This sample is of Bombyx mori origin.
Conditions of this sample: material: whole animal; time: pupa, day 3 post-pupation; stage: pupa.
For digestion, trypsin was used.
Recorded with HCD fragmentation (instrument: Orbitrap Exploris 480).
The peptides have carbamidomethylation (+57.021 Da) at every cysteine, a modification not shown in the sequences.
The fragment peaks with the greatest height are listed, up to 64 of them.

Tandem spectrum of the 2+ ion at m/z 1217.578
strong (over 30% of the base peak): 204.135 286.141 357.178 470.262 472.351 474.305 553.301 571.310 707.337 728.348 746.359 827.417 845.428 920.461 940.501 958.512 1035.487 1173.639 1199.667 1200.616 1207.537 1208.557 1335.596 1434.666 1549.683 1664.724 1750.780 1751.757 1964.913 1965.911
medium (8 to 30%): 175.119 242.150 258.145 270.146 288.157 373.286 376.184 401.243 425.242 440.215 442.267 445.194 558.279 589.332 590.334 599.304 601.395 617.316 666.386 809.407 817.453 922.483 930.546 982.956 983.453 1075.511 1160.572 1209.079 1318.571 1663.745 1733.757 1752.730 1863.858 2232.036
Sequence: DGLALTLSNDVQGDDGRPAYGDGK (high, 99%)
Chemical formula: C101H160N30O40 | Theoretical neutral mass: 2433.1408 Da | Explained intensity: 53% | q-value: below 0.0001
Annotated peaks: y2 +GK 204.135, y4 +GD 376.184, y7 +PAY 707.337, y9 +GR 920.461, y10 +D 1035.487, y12 +GD 1207.537, y13 +Q 1335.596, y14 +V 1434.666, y15 +D 1549.683, y16 +N 1663.745, y17 +S 1750.780, y18 +L 1863.858, y19 +T 1964.913, y19²⁺ 982.956, b3 +DGL 286.141, b4 +A 357.178, b5 +L 470.262, b6 +T 571.310, y8-H2O 845.428, y13-NH3 1318.571, b6-H2O 553.301, b7-H2O 666.386, a3 258.145, a5 442.267, internal GLA 242.150, y19²⁺ iso1 983.453, y19 iso1 1965.911